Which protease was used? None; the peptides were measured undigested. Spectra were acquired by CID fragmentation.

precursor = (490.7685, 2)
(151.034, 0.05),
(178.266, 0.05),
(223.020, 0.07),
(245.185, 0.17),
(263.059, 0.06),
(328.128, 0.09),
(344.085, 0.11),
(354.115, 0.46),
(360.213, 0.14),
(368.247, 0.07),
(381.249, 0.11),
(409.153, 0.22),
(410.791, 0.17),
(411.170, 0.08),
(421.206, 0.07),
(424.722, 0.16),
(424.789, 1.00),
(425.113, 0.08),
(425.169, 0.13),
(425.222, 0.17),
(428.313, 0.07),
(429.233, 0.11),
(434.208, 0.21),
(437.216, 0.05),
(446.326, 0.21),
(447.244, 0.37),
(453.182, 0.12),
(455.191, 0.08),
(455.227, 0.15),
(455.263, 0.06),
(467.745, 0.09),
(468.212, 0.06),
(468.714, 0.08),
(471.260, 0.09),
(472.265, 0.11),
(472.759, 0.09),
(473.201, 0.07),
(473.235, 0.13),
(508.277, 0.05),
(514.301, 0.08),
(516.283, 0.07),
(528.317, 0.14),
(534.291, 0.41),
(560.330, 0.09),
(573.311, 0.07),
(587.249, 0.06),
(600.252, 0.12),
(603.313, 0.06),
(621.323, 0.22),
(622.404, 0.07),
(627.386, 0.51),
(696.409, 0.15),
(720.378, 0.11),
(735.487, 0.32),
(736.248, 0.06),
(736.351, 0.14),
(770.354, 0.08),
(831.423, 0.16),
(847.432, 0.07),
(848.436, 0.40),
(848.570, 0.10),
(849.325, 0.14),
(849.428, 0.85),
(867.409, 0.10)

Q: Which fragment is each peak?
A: 245.19 (y(2)), 360.21 (y(3)), 447.24 (y(4)), 560.33 (y(5)), 421.21 (b(4)), 534.29 (b(5)), 621.32 (b(6)), 736.35 (b(7)), 849.43 (b(8)), 429.23 (y(4)-H2O), 516.28 (b(5)-H2O), 603.31 (b(6)-H2O), 831.42 (b(8)-H2O)

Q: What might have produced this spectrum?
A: VYGTLSDLL
ID confidence: 99%